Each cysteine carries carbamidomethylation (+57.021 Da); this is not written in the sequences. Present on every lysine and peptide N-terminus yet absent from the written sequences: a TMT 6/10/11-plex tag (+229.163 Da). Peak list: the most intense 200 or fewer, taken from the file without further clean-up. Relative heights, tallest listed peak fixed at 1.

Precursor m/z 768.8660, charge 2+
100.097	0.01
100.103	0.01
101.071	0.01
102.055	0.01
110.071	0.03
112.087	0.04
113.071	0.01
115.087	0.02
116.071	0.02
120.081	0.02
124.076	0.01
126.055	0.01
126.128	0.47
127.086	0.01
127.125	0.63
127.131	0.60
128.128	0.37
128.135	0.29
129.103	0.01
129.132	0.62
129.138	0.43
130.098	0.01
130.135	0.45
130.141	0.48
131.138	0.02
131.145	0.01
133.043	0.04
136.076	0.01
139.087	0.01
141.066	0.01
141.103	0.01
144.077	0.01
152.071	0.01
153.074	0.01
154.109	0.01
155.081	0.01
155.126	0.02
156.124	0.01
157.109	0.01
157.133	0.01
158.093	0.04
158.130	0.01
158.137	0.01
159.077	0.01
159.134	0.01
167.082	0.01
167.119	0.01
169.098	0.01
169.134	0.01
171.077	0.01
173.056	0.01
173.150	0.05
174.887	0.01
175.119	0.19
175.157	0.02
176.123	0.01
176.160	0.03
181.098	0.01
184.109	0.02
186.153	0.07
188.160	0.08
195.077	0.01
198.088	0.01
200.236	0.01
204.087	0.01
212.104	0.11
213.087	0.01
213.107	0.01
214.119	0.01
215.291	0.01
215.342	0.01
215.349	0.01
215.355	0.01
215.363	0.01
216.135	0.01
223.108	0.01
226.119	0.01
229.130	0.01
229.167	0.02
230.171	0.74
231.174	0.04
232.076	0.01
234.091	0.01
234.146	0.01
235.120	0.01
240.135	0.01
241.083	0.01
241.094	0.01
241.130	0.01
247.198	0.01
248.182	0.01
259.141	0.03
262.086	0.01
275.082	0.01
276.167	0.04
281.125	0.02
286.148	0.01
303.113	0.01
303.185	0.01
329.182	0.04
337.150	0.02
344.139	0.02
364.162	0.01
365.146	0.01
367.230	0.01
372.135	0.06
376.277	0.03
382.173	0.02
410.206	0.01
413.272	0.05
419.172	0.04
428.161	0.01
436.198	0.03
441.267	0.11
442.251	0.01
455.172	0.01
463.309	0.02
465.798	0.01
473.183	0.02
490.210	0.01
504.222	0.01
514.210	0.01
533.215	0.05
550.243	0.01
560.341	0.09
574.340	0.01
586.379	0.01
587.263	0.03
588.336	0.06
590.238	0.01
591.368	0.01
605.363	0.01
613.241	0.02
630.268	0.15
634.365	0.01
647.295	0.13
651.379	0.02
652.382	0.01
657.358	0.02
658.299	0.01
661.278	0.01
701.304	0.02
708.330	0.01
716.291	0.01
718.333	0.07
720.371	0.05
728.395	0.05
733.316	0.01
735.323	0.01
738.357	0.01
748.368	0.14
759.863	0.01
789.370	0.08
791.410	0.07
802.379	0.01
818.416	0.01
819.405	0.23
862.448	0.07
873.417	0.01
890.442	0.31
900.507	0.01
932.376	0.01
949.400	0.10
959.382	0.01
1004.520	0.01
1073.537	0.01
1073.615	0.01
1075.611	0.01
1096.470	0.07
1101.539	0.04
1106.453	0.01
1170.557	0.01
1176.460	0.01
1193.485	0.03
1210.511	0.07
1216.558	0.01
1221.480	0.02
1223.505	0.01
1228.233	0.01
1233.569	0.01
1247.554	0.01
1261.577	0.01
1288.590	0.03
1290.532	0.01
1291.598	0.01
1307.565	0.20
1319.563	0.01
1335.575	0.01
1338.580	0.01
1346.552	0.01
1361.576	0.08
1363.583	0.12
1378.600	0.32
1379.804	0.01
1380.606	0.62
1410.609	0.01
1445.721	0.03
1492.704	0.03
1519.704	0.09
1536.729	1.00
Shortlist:
#1 PNFCAAPNCTR, probability 0.99
Calculated mass: 1535.7176 Da
Error: -0.1 ppm
Intensity explained: 74%
From protein: 52 kDa repressor of the inhibitor of the protein kinase (THAP12, O43422)
Residues: 2-12
Taxon: Homo sapiens
Measured neutral mass: 1535.717 Da
Order not shown by the fragments: none
Fragment annotation:
imm(R-NH3)	112.09
imm(F)	120.08
tag reporter	126.13
tag reporter	127.13
tag reporter	127.13
tag reporter	128.13
tag reporter	128.14
tag reporter	129.13
tag reporter	129.14
tag reporter	130.14
tag reporter	130.14
tag reporter	131.14
tag reporter	131.15
imm(C(cam))	133.04
y1-H2O	157.11
y1-NH3	158.09
y1	175.12
y1 isotope	176.12
whole tag	230.17
whole tag isotope	231.17
int AAP	240.14
y2-NH3	259.14
y2	276.17
int CAA	303.11
int PNC	372.14
a2	413.27
y3-NH3	419.17
y3	436.20
b2	441.27
int PNCT	473.18
y4-NH3	533.22
y4	550.24
a3	560.34
b3	588.34
y5-NH3	630.27
y5	647.30
y6-NH3	701.30
y6	718.33
a4	720.37
b4	748.37
p-H2O 2+	759.86
y7	789.37
a5	791.41
b5-NH3	802.38
b5	819.41
a6	862.45
b6-NH3	873.42
b6	890.44
y8-NH3	932.38
y8	949.40
a8	1073.54
y9	1096.47
b8	1101.54
y10-NH3	1193.49
y10	1210.51
a9	1233.57
b9	1261.58
p	1536.73

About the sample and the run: The sample originates from Homo sapiens. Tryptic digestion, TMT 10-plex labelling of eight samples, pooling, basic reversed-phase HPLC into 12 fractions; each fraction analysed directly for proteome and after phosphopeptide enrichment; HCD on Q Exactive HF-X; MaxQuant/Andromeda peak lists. Experimental condition: strain: iPSC line with NKX2-1 GFP and SFTPC tdTomato reporters; material: iPSC-derived alveolar epithelial type 2 cells; genotype: doxycycline-inducible KRAS G12D in AAVS1; extract: whole proteome; tmt mix: doxycycline vs vehicle. Proteins were proteolysed with trypsin. Tandem mass spectra were obtained on Q Exactive HF-X. The software merged each recognised isotope cluster into one peak at charge 1.